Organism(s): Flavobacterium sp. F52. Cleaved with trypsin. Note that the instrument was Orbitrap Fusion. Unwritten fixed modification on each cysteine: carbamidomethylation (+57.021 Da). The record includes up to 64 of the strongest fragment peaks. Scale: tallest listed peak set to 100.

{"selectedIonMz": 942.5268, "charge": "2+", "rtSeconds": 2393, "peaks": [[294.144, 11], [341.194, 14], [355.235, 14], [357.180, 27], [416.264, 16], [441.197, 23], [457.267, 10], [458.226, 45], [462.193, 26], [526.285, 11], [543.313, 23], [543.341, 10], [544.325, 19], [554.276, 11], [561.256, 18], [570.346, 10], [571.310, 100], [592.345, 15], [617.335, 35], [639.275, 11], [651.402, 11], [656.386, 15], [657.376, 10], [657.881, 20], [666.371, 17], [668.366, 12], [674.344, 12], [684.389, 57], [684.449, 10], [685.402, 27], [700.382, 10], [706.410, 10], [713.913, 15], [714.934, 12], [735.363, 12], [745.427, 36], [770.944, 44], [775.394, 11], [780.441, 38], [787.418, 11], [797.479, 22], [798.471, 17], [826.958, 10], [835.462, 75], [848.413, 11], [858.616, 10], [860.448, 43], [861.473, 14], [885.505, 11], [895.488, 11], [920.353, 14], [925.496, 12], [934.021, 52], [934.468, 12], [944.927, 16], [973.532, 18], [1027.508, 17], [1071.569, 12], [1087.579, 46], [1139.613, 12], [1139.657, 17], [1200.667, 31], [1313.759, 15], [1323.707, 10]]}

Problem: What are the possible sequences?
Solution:
  TIENILINLDKSNAAVR [99%]

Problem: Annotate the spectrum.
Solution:
- 416.264: y4
- 441.197: b4-NH3
- 458.226: b4
- 543.313: a5
- 554.276: b5-NH3
- 571.310: b5
- 617.335: y6
- 657.376: y12^2
- 666.371: b6-H2O
- 684.389: b6
- 713.913: y13^2
- 745.427: y7
- 770.944: y14^2
- 780.441: b7-NH3
- 797.479: b7
- 826.958: y15-NH3^2
- 835.462: y15^2
- 860.448: y8
- 934.021: precursor-NH3^2
- 973.532: y9
- 1087.579: y10
- 1139.613: b10
- 1200.667: y11
- 1313.759: y12

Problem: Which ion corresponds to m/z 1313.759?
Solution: Ion: y12. m/z: 1313.759. Corresponds to the last 12 residues (LINLDKSNAAVR), charge 1+.

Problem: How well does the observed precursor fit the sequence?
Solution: We calculate m/z 942.5311, so the error is -4.6 ppm.